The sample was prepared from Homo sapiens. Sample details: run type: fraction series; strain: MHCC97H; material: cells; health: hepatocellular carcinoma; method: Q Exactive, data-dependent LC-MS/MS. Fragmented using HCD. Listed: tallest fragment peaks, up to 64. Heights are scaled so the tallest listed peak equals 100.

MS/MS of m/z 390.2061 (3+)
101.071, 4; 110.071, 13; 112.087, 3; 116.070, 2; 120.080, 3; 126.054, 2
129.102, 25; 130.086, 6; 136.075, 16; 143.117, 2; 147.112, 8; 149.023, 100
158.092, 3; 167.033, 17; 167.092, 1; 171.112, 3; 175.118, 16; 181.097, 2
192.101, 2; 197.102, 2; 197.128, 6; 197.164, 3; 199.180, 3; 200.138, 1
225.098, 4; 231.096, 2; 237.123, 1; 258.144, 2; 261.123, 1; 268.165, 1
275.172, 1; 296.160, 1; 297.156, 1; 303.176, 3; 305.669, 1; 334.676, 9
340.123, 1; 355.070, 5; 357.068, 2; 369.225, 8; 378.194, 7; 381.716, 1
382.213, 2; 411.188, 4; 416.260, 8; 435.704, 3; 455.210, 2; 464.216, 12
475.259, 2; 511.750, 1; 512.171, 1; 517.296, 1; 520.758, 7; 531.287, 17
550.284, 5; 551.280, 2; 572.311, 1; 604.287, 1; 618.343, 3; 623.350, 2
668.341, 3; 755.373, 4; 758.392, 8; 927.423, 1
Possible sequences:
- KLGDSHDLQR (prob. 99%)
Theoretical neutral mass: 1167.5996 Da
Protein: Spectrin alpha chain, non-erythrocytic 1 (SPTAN1, Q13813)
Position in protein: 1334-1343
Stretches of unproven order: none
Fragment ions: 175.118 y1; 303.176 y2; 416.260 y3; 531.287 y4; 668.341 y5; 334.676 y5²⁺; 755.373 y6; 378.194 y6²⁺; 435.704 y7²⁺; 927.423 y8; 464.216 y8²⁺; 520.758 y9²⁺; 158.092 y1-NH3; 455.210 y8-H2O²⁺; 511.750 y9-H2O²⁺; 340.123 DSH internal; 101.071 imm Q; 110.071 imm H; 112.087 imm R-NH3